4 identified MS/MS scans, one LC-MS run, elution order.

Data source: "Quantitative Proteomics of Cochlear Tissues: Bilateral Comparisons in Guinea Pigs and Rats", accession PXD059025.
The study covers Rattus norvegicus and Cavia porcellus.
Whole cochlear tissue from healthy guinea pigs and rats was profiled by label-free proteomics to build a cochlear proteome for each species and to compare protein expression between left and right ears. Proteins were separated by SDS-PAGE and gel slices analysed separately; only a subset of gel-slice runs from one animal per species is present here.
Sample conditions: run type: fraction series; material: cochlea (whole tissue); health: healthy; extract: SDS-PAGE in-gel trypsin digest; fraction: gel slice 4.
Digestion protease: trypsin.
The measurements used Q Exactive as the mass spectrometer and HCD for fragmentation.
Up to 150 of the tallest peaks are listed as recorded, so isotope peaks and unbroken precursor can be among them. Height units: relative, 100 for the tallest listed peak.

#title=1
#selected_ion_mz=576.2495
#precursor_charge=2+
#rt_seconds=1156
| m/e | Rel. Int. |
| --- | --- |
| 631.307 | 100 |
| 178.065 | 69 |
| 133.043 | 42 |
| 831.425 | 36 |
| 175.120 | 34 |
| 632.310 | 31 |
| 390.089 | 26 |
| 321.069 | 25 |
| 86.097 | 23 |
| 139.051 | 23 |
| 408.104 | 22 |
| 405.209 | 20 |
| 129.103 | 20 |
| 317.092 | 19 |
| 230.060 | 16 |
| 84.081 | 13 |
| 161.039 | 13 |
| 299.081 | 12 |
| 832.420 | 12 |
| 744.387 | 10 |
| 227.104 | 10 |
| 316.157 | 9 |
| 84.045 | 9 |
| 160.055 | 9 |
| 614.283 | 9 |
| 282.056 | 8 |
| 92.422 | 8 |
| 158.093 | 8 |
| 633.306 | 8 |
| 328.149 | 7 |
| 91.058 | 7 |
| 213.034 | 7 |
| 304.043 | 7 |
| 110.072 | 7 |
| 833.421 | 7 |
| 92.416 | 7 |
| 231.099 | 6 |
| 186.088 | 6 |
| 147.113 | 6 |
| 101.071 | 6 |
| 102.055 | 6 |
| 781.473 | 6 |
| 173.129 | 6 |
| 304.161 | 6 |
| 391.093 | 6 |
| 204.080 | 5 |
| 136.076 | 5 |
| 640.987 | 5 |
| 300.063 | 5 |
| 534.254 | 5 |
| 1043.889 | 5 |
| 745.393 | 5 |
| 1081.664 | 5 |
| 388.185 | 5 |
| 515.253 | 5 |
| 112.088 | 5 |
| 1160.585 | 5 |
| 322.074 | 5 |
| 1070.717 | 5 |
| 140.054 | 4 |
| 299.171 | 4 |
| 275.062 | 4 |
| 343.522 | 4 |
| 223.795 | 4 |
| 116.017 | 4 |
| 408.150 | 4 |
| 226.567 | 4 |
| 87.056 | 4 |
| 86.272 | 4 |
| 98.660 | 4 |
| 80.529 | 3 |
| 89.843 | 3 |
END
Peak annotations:
y1	175.120
y2	304.161
y3	405.209
y4	534.254
y5	631.307
y5^2+	316.157
y6	744.387
y7	831.425
b2	321.069
b3	408.104
y1-NH3	158.093
y3-NH3	388.185
y5-NH3	614.283
b3-H2O	390.089
a1	133.043
internal-PE	227.104
internal-ET	231.099
internal-PET	328.149
immonium E-H2O	84.045
immonium L/I	86.097
immonium E	102.055
immonium R-NH3	112.088
b2 isotope	322.074
b3-H2O isotope	391.093
y5 isotope	632.310
y6 isotope	745.393
Top hit: C[Carbamidomethyl]C[Carbamidomethyl]SLPETER
Assignment confidence: confident
Also possible: none found
Calculated mass: 1150.4747 Da

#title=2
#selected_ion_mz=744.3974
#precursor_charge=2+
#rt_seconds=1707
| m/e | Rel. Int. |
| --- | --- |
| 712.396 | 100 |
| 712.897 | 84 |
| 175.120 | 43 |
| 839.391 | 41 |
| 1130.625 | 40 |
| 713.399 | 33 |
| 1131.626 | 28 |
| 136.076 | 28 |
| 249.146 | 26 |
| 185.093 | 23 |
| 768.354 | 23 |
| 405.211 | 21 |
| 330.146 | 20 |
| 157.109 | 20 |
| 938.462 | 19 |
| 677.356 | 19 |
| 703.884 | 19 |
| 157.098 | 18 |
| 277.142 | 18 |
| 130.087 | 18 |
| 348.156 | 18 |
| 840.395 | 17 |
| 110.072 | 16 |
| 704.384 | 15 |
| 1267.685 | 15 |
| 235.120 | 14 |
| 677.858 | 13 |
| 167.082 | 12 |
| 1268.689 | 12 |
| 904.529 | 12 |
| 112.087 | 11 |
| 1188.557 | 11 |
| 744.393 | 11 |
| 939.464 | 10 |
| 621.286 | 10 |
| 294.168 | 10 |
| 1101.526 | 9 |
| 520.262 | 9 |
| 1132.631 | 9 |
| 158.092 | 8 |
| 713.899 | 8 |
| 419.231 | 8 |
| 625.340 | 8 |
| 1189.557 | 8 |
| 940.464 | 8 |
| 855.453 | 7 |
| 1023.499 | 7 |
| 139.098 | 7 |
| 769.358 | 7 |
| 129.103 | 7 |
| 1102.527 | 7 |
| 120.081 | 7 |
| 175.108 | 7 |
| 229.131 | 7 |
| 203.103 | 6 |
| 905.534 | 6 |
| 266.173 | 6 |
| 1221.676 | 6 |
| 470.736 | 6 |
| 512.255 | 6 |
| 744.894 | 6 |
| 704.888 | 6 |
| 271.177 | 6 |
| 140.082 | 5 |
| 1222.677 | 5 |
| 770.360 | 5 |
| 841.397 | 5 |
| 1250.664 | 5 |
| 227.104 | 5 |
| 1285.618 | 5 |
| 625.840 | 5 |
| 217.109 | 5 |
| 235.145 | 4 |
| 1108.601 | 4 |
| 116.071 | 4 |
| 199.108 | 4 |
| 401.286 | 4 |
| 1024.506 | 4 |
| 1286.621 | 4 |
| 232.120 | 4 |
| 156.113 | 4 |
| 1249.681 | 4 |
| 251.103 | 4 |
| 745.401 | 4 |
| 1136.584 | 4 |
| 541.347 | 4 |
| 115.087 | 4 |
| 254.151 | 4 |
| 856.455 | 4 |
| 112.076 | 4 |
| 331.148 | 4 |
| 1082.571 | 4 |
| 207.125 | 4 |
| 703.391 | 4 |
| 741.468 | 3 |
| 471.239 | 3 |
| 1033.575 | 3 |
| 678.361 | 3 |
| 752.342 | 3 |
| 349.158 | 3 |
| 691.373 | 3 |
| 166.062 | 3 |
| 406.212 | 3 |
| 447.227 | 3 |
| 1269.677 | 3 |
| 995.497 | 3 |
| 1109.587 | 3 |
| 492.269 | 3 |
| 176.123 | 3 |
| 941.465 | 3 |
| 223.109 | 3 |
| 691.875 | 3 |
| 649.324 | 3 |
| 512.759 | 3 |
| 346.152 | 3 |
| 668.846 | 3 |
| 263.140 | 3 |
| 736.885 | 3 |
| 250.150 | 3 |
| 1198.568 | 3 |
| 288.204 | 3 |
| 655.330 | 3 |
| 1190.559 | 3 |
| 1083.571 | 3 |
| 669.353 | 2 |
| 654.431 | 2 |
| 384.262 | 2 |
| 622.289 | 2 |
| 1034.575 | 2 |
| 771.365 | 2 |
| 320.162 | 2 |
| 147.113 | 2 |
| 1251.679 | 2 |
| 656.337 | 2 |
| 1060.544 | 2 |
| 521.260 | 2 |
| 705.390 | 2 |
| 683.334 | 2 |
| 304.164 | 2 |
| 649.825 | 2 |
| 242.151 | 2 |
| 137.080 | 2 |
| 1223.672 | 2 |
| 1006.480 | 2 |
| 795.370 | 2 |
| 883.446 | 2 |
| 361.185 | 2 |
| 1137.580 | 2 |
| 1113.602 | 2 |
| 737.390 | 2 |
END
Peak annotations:
y1	175.120
y2	288.204
y3	401.286
b2	294.168
b4	520.262
b5	683.334
b7	883.446
b8^2+	470.736
y1-H2O	157.109
y1-NH3	158.092
y2-NH3	271.177
y3-NH3	384.262
y5-CH4SO	541.347
y6-CH4SO	654.431
y7-CH4SO	741.468
y8-CH4SO	904.529
y9-CH4SO	1033.575
y10-CH4SO	1130.625
y11-CH4SO	1267.685
b2-NH3	277.142
b6-H2O	752.342
b9-CH4SO	1023.499
b10-CH4SO	1136.584
b11-CH4SO	1249.681
a2	266.173
a4	492.269
a5	655.330
a7	855.453
precursor-CH4SO^2+	712.396
precursor^2+	744.393
immonium H	110.072
immonium R-NH3	112.087
immonium Y	136.076
immonium Y isotope	137.080
y1 isotope	176.123
b8^2+ isotope	471.239
b4 isotope	521.260
precursor-CH4SO^2+ isotope	712.897
precursor-CH4SO^2+ 2nd isotope	713.399
precursor-CH4SO^2+ 3rd isotope	713.899
precursor^2+ isotope	744.894
precursor^2+ 2nd isotope	745.401
a7 isotope	856.455
y8-CH4SO isotope	905.534
b9-CH4SO isotope	1024.506
y9-CH4SO isotope	1034.575
y10-CH4SO isotope	1131.626
y10-CH4SO 2nd isotope	1132.631
b10-CH4SO isotope	1137.580
y11-CH4SO isotope	1268.689
Top hit: RHPEYSIGM[Oxidation]LLR
Assignment confidence: confident
Also possible: none found
Calculated mass: 1486.7715 Da

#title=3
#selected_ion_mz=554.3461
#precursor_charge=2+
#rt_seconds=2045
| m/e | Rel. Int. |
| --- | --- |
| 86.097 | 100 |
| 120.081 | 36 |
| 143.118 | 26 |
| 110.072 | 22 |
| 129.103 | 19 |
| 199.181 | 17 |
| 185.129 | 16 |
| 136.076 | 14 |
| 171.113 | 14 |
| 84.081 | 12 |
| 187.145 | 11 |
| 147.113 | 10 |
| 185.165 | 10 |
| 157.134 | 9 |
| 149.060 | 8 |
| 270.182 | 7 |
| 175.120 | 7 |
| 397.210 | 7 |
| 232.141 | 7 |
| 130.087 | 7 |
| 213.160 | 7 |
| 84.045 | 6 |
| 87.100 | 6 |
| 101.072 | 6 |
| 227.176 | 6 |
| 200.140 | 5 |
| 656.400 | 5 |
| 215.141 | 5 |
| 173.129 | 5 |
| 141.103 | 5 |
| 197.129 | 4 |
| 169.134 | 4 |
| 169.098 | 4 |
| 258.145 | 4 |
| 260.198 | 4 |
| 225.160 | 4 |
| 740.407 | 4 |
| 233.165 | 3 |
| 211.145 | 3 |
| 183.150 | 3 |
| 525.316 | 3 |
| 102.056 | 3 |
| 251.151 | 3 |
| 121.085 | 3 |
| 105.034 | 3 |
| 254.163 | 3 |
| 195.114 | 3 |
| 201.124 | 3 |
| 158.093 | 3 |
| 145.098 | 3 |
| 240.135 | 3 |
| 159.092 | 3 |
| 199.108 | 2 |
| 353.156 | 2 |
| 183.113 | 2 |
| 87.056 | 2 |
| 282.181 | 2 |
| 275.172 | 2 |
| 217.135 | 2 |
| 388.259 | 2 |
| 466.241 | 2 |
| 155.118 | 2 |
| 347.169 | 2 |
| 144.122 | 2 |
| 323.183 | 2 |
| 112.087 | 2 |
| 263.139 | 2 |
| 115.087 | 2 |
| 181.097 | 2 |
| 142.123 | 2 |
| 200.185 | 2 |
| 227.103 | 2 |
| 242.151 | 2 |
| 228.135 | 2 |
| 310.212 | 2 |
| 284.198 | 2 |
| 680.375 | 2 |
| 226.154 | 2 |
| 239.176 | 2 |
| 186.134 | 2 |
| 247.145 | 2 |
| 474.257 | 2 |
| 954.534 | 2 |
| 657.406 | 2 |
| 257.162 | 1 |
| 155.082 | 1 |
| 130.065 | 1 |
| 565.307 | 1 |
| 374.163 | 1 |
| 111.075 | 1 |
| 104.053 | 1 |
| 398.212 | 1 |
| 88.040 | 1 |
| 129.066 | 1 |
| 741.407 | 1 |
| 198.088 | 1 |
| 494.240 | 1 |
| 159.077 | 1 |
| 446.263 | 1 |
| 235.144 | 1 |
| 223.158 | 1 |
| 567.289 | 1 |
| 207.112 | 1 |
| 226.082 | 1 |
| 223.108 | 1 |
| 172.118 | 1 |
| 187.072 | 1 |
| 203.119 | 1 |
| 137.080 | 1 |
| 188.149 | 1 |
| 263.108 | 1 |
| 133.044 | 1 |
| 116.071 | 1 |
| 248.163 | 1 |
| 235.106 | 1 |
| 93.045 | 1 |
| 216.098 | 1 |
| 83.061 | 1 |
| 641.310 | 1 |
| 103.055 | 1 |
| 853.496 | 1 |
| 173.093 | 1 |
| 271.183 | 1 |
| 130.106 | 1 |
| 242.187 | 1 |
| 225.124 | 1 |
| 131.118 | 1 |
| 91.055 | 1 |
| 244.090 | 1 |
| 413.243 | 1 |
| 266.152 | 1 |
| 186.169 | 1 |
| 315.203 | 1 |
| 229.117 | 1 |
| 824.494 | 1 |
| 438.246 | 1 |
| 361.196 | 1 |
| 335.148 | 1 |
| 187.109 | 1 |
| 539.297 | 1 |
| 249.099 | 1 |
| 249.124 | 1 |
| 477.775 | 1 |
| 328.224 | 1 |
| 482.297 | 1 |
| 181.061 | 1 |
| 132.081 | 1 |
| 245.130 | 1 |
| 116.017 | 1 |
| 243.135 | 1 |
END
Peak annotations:
y1	147.113
y2	260.198
y4	446.263
y6	656.400
y8	824.494
b2	185.129
b3	284.198
y1-H2O	129.103
y1-NH3	130.087
y2-H2O	242.187
a2	157.134
internal-PAP	266.152
internal-APL	282.181
internal-PLAD	397.210
internal-LADL	413.243
immonium K-NH3	84.081
immonium L/I	86.097
immonium D	88.040
immonium L/I isotope	87.100
y1-H2O isotope	130.106
b2 isotope	186.134
internal-PLAD isotope	398.212
y6 isotope	657.406
Top hit: IAVPAPLADLK
Assignment confidence: confident
Also possible: none found
Calculated mass: 1106.6699 Da

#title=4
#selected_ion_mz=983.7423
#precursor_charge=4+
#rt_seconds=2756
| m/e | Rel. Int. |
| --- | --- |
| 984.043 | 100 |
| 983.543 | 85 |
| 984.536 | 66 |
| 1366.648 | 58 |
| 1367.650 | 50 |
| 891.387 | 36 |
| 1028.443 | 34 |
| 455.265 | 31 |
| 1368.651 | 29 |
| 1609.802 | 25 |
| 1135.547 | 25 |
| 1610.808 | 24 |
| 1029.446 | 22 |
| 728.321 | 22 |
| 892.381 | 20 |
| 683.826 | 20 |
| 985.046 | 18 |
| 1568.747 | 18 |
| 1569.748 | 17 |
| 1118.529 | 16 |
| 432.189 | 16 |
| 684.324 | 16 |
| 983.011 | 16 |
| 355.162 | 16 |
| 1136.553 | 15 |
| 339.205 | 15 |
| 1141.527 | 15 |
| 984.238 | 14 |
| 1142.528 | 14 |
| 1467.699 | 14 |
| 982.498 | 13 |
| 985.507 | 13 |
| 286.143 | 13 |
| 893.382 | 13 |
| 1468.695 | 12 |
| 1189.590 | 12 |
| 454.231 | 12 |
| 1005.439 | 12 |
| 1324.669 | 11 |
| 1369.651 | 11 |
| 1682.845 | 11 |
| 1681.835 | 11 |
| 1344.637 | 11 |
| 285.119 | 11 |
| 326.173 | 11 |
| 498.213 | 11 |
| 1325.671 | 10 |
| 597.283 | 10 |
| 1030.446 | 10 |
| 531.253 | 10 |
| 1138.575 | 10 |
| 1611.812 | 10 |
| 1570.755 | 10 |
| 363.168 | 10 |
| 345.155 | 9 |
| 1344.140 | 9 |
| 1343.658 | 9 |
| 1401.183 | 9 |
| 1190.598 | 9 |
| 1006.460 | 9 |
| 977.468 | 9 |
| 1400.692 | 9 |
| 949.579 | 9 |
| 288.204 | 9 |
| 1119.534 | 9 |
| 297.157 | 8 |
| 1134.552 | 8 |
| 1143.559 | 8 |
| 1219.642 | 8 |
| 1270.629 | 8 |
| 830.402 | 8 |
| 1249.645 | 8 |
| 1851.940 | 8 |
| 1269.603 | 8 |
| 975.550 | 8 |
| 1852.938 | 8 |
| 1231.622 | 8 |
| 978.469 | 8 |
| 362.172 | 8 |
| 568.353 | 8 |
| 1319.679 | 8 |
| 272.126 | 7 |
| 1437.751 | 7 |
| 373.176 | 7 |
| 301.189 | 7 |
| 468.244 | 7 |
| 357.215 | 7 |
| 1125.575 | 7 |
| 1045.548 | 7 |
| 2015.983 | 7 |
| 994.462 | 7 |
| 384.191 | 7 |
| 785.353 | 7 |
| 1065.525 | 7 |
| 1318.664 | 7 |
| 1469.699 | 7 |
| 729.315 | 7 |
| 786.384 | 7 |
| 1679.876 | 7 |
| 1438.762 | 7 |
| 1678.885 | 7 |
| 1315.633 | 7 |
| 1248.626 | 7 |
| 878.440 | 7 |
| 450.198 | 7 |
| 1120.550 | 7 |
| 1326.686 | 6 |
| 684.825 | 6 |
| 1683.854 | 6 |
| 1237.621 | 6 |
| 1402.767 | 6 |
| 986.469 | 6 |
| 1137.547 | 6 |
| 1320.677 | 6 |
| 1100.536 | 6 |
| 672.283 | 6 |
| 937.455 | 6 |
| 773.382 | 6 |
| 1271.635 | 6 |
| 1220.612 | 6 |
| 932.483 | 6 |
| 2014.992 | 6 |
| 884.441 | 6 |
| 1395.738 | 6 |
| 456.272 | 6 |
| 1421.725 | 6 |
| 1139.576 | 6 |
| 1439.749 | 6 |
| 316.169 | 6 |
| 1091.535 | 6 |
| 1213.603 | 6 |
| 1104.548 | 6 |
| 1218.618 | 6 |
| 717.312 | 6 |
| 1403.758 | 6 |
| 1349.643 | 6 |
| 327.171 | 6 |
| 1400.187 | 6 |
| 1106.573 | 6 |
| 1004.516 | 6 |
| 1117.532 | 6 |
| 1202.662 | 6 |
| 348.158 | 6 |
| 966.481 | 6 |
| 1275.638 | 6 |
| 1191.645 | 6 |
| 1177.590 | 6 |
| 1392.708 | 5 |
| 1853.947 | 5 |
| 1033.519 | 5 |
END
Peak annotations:
y3	498.213
y4	597.283
y5	728.321
y6	891.387
y7	1028.443
y8	1141.527
y9	1269.603
y10	1366.648
y10^2+	683.826
y11	1467.699
y12	1568.747
y13	1681.835
y15	1851.940
y16	2014.992
y17^2+	1065.525
y22^2+	1343.658
y23^2+	1400.187
y26^3+	1033.519
b3	363.168
b4	450.198
y10-NH3	1349.643
b3-H2O	345.155
b4-H2O	432.189
b5-H2O	531.253
b21-NH3^2+	1117.532
internal-DGV	272.126
internal-IDG	286.143
internal-TPQ	327.171
internal-PQL	339.205
internal-GVTV	357.215
internal-DGVT	373.176
y10^2+ isotope	684.324
y10^2+ 2nd isotope	684.825
y7 isotope	1029.446
y7 2nd isotope	1030.446
y8 isotope	1142.528
y10 isotope	1367.650
y10 2nd isotope	1368.651
y10 3rd isotope	1369.651
y23^2+ isotope	1400.692
y23^2+ 2nd isotope	1401.183
y11 isotope	1468.695
y11 2nd isotope	1469.699
y12 isotope	1569.748
y12 2nd isotope	1570.755
y13 isotope	1682.845
y13 2nd isotope	1683.854
y15 isotope	1852.938
y15 2nd isotope	1853.947
y16 isotope	2015.983
Top hit: FSQSVIDGVTVLGSQFHDYGLLTTPQLHYMVYC[Carbamidomethyl]R
Assignment confidence: confident
Also possible: none found
Calculated mass: 3930.9073 Da